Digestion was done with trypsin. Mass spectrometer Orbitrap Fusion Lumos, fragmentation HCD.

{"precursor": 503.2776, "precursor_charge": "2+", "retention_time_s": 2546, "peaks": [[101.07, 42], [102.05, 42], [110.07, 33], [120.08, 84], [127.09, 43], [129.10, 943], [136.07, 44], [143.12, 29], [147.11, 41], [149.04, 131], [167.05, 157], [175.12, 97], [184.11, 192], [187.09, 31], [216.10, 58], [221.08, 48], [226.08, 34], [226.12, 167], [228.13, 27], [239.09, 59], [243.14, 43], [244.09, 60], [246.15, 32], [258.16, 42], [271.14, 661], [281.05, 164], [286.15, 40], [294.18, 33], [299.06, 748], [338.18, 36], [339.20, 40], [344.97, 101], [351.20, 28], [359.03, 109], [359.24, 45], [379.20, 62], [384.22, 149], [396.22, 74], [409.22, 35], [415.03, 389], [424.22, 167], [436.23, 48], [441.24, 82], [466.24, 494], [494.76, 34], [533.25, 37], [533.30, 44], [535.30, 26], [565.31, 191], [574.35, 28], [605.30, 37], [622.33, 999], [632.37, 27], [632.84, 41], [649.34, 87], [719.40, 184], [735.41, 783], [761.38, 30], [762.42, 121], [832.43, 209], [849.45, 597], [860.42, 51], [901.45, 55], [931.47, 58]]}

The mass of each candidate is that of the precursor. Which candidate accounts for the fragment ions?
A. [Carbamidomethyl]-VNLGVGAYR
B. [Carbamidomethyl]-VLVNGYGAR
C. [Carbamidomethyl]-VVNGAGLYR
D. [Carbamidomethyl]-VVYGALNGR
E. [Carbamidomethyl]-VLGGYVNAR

A.

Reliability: high
Peak identities: y(1) at 175.12, y(2) at 338.18, y(3) at 409.22, y(4) at 466.24, y(5) at 565.31, y(6) at 622.33, y(7) at 735.41, y(8) at 849.45, b(2) at 271.14, b(3) at 384.22, b(4) at 441.24, y(6)-NH3 at 605.30, y(8)-NH3 at 832.43, b(4)-NH3 at 424.22, a(1) at 129.10, a(2) at 243.14, precursor-NH3++ at 494.76, int(NL) at 228.13, Y immonium at 136.07